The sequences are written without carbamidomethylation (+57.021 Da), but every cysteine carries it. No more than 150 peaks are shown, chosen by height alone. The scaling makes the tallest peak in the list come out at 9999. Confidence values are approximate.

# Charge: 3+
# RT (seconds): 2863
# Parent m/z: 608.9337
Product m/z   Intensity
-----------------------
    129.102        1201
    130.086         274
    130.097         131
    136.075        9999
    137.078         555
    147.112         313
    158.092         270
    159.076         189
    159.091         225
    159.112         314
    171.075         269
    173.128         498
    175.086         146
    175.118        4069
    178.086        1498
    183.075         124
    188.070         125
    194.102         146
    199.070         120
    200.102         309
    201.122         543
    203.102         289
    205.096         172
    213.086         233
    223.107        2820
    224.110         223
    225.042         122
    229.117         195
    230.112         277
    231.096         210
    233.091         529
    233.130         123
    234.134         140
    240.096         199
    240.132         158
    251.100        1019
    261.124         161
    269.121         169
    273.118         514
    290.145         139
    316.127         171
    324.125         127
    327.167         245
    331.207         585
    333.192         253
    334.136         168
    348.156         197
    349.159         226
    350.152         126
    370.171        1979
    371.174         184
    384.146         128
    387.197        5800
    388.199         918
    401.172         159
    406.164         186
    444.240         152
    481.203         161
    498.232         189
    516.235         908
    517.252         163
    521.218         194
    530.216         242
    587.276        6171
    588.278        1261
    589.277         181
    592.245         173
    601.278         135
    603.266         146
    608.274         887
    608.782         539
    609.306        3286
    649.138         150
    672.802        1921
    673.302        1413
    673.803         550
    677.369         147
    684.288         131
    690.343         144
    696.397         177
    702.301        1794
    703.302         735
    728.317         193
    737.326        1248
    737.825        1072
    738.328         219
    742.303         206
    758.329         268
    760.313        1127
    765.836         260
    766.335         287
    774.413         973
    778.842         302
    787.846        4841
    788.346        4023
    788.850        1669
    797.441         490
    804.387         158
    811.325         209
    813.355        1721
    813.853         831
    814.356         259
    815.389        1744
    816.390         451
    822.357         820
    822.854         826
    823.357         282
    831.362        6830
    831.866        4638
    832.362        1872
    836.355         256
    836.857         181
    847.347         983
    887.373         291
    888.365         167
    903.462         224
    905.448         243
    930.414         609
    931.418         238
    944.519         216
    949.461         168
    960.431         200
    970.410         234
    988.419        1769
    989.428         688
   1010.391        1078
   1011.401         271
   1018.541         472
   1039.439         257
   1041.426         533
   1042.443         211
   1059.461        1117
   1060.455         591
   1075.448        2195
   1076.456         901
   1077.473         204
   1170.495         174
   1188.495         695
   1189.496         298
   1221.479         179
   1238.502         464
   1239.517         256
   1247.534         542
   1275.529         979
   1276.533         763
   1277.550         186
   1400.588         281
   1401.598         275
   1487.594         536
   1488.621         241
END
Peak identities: Imm-Y 136.075, Imm-Y iso1 137.078, y1-17 158.092, y1 175.118, y3(2+) 194.102, int DL-28 201.122, int TE-28 203.102, int PD 213.086, a2 223.107, a2 iso1 224.110, int DL 229.117, int TE 231.096, b2-18 233.091, b2 251.100, y2-17 273.118, y2 290.145, b3-18 334.136, y3-17 370.171, y3-17 iso1 371.174, y3 387.197, y3 iso1 388.199, y4-18 498.232, y4 516.235, y9-18(2+) 521.218, int ERED 530.216, y5 587.276, y5 iso1 588.278, y5 iso2 589.277, y11(2+) 672.802, y11(2+) iso1 673.302, y11(2+) iso2 673.803, y6-18 684.288, y6 702.301, y6 iso1 703.302, y12-18(2+) 728.317, y12(2+) 737.326, y12(2+) iso1 737.825, y12(2+) iso2 738.328, b6 766.335, y13-18(2+) 778.842, y13(2+) 787.846, y13(2+) iso1 788.346, y13(2+) iso2 788.850, y7 815.389, y7 iso1 816.390, y14-18(2+) 822.357, y14-18(2+) iso1 822.854, y14-18(2+) iso2 823.357, y14(2+) 831.362, y14(2+) iso1 831.866, y14(2+) iso2 832.362, y8 930.414, y8 iso1 931.418, b8 1010.391, b8 iso1 1011.401, y9 1059.461, y9 iso1 1060.455, b10-17 1221.479, b10 1238.502
Putative peptide: YSTEEREDLDAEPDR, very high
Formula: C74H113N21O33
Calculated monoisotopic mass: 1823.7810 Da
Error: -0.9 ppm
Bond coverage: 13 of 14
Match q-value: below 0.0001
Species: Mytilus edulis
Measured neutral mass: 1823.779 Da
Stretches of unproven order: E5-R6

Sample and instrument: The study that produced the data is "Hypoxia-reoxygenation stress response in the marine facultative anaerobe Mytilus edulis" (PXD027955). Sample: Mytilus edulis. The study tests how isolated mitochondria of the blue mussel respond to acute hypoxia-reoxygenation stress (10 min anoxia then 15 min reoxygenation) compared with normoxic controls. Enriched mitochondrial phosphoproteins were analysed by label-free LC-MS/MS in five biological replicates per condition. Proteolysis: trypsin. Data were collected on Q Exactive.